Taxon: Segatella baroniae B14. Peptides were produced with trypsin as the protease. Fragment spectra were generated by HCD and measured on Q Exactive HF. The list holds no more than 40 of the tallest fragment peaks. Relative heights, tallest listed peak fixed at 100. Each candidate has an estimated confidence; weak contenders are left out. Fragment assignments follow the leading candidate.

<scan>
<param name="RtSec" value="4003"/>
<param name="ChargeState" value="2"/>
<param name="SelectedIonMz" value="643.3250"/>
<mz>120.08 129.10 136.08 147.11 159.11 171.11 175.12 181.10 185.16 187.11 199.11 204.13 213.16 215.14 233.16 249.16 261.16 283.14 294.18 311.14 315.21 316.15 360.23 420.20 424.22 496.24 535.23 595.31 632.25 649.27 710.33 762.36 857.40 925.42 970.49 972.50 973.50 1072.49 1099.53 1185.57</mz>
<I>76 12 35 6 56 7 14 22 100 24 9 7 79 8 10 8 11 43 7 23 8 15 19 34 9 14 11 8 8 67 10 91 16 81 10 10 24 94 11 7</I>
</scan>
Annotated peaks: 147.11 -> y(1) +K, 204.13 -> y(2) +G, 496.24 -> y(4) +YE, 595.31 -> y(5) +V, 710.33 -> y(6) +D, 857.40 -> y(7) +F, 970.49 -> y(8) +L, 1099.53 -> y(9) +E, 187.11 -> b(2) +SV, 316.15 -> b(3) +E, 129.10 -> y(1)-H2O, 420.20 -> y(7)-H2O^2, 159.11 -> a(2), 120.08 -> immonium F, 136.08 -> immonium Y
Best hit: SVELFDVYEGK
Match probability: 90%
PTMs: none | Precursor error: +9.1 ppm | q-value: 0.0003 | Protein match: Phenylalanine--tRNA ligase beta subunit (pheT_2, D8DYS6) | Location: 577-587 | Taxon: Segatella baroniae | Neutral mass: 1284.635 Da | Residues whose order the peaks leave open: S1-V2, Y8-E9
Likely also present: VLFYINDMNR (2+), giving 175.12 -> y(1), 213.16 -> b(2), 360.23 -> b(3), 535.23 -> y(4), 649.27 -> y(5), 762.36 -> y(6), 925.42 -> y(7), 1072.49 -> y(8), 1185.57 -> y(9)